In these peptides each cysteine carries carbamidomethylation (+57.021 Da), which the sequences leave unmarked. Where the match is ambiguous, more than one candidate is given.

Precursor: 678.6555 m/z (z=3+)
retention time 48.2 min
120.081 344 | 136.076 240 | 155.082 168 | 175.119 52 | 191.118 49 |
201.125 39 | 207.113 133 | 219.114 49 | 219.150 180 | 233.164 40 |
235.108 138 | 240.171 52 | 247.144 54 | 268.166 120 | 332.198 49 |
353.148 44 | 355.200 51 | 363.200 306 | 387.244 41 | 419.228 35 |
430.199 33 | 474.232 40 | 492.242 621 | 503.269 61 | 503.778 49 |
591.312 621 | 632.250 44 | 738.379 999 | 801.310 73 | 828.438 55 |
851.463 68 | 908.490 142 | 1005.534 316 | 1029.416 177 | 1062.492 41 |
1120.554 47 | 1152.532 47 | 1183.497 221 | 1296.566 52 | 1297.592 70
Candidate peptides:
#1 YAYSDNSLDPGLFVESTR, 99%
Modifications: none
Elemental formula: C90H132N22O32
Theoretical neutral mass: 2032.9378 Da
Intensity explained: 87%
Bonds covered: 11 of 17
From protein: Max-like protein X (MLX, Q9UH92)
Position in protein: 71-88
Organism: Homo sapiens
Peak identities:
738.38: y6+
591.31: y5+
492.24: y4+
120.08: imm(F)
1005.53: y9+
363.20: y3+
136.08: imm(Y)
1183.50: b11+
219.15: int(FV-CO)
1029.42: b9+
155.08: int(PG)
908.49: y8+
235.11: b2+
207.11: a2+
268.17: int(PGL)
801.31: b7+
851.46: y7+
503.27: y9++
247.14: int(FV)
175.12: y1+
1296.57: b12+
1120.55: y10+
474.23: y4-H2O+
201.13: int(SL)

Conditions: The material is from Homo sapiens. The data were collected using HCD fragmentation.